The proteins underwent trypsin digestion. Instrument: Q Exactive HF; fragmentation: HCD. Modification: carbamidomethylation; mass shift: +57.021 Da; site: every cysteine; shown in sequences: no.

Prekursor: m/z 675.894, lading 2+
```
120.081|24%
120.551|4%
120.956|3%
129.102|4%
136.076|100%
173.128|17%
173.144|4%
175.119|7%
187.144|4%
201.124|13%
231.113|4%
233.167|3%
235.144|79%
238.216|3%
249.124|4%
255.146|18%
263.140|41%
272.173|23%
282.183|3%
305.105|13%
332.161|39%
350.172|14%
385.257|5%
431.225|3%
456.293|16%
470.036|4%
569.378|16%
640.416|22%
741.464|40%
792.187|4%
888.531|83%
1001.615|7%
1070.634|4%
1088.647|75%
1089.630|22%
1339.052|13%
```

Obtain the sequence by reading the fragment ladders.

Neutral precursor mass: 1349.773 Da, from m/z 675.894 at charge 2+.

y ladder (C-terminus first), start = water + proton (19.018):
y1 175.119: +156.101 = R
y2 272.173: +97.054 = P
y3 385.257: +113.084 = L/I
y4 456.293: +71.036 = A
y5 569.378: +113.085 = L/I
y6 640.416: +71.038 = A
y7 741.464: +101.048 = T
y8 888.531: +147.067 = F
y9 1001.615: +113.084 = L/I
y10 1088.647: +87.032 = S
Taking the last y ion from MH+ leaves 262.13 = a gap consistent with V + Y

In the b series, reading runs from the N-terminus and begins at a proton (1.007):
b2 263.140: +262.133 = a gap consistent with V + Y
b3 350.172: +87.032 = S

Result: (262.133 Da)SLFTALALPR, incomplete where a mass is shown. Leu and Ile weigh the same, so both are written L.

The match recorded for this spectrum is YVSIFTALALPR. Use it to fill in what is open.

- YV: calculated 262.132, observed 262.133
Peptide mass: 1349.771 Da (calculated).

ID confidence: 0.99
Peaks accounted for: {"120.081": "Imm-F", "136.076": "Imm-Y", "173.128": "internal SI-CO", "175.119": "y1", "201.124": "internal SI", "231.113": "internal FT-H2O", "235.144": "a2", "249.124": "internal FT", "255.146": "y2-NH3", "263.140": "b2", "272.173": "y2", "282.183": "internal ALP", "332.161": "b3-H2O", "350.172": "b3", "385.257": "y3", "456.293": "y4", "569.378": "y5", "640.416": "y6", "741.464": "y7", "888.531": "y8", "1001.615": "y9", "1070.634": "y10-H2O", "1088.647": "y10"}